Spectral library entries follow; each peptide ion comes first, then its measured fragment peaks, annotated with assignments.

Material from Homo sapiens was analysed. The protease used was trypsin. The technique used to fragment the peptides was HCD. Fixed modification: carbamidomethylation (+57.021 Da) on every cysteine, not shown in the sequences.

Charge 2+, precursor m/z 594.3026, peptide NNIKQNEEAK
102.055 ... 66 <E immonium>
110.072 ... 161
129.102 ... 510 <y_1-H2O>
130.086 ... 222 <y_1-NH3>
147.113 ... 298 <y_1>
184.071 ... 216
195.040 ... 73
200.139 ... 126 <y_2-H2O>
201.097 ... 87 <a_2>
212.066 ... 305 <b_2-NH3>
218.150 ... 502 <y_2>
229.093 ... 999 <b_2>
255.145 ... 92
272.171 ... 129
314.181 ... 34 <a_3>
322.187 ... 249
325.151 ... 67 <b_3-NH3>
329.181 ... 126 <y_3-H2O>
342.177 ... 307 <b_3>
347.192 ... 72 <y_3>
423.718 ... 80 <y_7^2+>
476.234 ... 63 <y_4>
537.280 ... 63 <y_9^2+>
568.763 ... 31
576.327 ... 91
581.302 ... 33 <b_5-NH3>
585.791 ... 262 <p-NH3^2+>
590.277 ... 229 <y_5>
598.330 ... 75 <b_5>
629.289 ... 82
700.325 ... 188 <y_6-H2O>
701.313 ... 214 <y_6-NH3>
718.336 ... 416 <y_6>
719.330 ... 113
829.402 ... 34 <y_7-NH3>
841.417 ... 70 <b_7>
846.430 ... 816 <y_7>
953.426 ... 37 <b_8-NH3>
959.514 ... 245 <y_8>
970.465 ... 38 <b_8>
Confidence: 99%